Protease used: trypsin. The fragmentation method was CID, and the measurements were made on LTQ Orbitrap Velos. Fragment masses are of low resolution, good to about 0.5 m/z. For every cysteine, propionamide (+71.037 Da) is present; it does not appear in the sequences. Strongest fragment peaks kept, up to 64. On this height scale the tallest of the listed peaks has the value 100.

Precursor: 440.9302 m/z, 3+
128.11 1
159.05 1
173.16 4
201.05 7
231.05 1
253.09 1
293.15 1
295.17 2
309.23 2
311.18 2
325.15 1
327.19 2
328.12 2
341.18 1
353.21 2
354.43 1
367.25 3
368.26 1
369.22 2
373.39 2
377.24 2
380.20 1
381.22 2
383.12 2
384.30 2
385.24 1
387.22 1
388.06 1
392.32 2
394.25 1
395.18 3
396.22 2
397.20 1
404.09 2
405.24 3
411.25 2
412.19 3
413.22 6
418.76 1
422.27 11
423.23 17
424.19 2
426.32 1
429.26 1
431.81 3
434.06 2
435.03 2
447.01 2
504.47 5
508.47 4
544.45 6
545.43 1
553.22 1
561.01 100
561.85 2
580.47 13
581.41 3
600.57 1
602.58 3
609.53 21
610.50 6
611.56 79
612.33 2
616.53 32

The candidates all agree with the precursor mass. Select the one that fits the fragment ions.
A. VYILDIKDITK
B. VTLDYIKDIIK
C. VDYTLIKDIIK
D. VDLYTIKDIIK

Answer: B
Matches (b and y ions) = 2 for A, 8 for B, 4 for C and 4 for D.

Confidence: high, 99%
Annotation:
ion	m/z
y9++	561.01
y10++	611.56
y5+	616.53
b2+	201.05
y8++	504.47
a2+	173.16
b4-H2O+	411.25